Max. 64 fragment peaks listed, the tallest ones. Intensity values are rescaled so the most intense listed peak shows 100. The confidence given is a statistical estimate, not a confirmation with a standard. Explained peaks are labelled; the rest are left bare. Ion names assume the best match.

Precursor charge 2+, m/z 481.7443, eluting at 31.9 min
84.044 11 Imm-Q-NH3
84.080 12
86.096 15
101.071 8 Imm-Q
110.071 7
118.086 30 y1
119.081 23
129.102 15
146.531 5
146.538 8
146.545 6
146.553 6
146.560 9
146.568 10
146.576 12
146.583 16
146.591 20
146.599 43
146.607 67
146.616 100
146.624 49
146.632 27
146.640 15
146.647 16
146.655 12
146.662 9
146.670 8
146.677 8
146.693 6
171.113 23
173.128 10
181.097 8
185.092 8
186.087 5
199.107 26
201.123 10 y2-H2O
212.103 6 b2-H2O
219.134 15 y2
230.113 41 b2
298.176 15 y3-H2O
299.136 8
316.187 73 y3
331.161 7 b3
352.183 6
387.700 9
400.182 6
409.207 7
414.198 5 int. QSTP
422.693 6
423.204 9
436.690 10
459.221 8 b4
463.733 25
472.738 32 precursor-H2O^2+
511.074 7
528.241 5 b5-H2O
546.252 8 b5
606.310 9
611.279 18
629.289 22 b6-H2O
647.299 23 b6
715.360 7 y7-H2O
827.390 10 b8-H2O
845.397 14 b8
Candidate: TQTQSTPTV
Confidence in the match: very strong
Alternatives: none
Modifications: none
Formula: C39H67N11O17
Theoretical neutral mass: 961.4716 Da
Error: +2.5 ppm
Share of listed intensity explained: 33%
Protein match: CREB-binding protein (CREBBP, Q92793)
Position in protein: 910-918
Species: Homo sapiens
Residues whose order the peaks leave open: T1-Q2

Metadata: The biological material was derived from Homo sapiens. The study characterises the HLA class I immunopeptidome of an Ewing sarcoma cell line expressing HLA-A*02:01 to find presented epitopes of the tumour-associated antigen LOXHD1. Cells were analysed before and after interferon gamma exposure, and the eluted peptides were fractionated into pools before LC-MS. Recorded for this sample: run type: fraction series; strain: SK-N-MC expressing HLA-A*02:01; material: cells; health: Ewing sarcoma; treatment: interferon gamma; dose: 100 IU/mL; time: 24 h; extract: HLA class I peptides (bb7.2 immunoprecipitation); fraction: 8. Take into account that no protease digestion was applied to these peptides. Instrument used: Orbitrap Fusion. Fragmentation used: HCD.